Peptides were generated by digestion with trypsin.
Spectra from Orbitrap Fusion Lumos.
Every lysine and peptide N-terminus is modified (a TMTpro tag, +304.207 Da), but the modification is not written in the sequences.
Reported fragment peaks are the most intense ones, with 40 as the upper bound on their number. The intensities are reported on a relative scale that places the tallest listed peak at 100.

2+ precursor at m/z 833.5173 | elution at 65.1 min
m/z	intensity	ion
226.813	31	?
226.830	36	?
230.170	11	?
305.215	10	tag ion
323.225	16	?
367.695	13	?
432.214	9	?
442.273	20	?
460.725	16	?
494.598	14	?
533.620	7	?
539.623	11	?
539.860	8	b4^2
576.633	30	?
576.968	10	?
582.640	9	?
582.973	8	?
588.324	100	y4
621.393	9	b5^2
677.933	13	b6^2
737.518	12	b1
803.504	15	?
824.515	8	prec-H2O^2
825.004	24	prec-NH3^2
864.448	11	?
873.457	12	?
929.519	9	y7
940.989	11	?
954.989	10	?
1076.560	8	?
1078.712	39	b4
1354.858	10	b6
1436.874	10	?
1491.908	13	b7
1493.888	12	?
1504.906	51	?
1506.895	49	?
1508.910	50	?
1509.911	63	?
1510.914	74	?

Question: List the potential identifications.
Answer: KLLDYLHR, near certain, 98%